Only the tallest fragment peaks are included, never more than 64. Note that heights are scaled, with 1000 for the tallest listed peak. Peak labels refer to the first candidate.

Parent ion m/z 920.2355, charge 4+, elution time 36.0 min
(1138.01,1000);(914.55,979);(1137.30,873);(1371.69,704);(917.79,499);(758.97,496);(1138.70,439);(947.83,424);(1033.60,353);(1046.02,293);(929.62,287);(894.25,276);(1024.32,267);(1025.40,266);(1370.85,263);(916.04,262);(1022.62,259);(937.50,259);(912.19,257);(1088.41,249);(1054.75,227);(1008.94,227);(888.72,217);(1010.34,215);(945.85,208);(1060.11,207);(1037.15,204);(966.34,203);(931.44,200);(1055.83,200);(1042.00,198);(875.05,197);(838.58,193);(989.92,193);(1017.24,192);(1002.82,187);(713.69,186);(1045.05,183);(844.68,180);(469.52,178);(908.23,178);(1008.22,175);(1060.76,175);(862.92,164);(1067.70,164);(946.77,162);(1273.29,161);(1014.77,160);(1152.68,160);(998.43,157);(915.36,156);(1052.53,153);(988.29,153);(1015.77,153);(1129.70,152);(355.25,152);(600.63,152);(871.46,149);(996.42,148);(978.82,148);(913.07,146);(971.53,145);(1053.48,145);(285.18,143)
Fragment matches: a3 at 285.18; y21+++ at 758.97; b8 or y15++ at 838.58; b17++ or y8 at 844.68; y26+++ or y9-NH3 at 914.55; precursor-H2O++++ at 916.04; y9 at 931.44; b9 at 937.50; b19++ or y17++ at 945.85; y27+++ at 947.83; y18++ at 996.42; y21++ at 1138.01; y24++ at 1273.29; y26++ at 1371.69
Suggested sequence: AQIQIGNIVPVGTLPEGTTIC(+57.02)NVENKSGDR(+0.98)GVIAR
Conf.: very low
Other contenders: AQIQIGNIVPVGTLPEGTTIC(+57.02)N(+0.98)VENKSGDRGVIAR, very low; AQIQIGNIVPVGTLPEGTTIC(+57.02)NVEN(+0.98)KSGDRGVIAR, very low
Neutral mass: 3676.913 Da

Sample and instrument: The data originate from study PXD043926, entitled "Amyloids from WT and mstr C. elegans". The sample analysed here came from Caenorhabditis elegans. Young adult worms homogenized in NP-40 lysis buffer, Benzonase-treated; insoluble pellet washed, amyloids recovered in water washes and salted out with 200 mM NaCl; trypsin and chymotrypsin digestion; Orbitrap Fusion Lumos LC-MS/MS. Recorded for this sample: strain: N2; genotype: wild type; material: whole worms; time: young adult; extract: amyloid enrichment (water-recovered, NaCl-precipitated insoluble fraction). The proteins were cleaved with trypsin. Instrument: Orbitrap Fusion Lumos (fragmentation by HCD). Fragment m/z values are accurate only to about 0.5.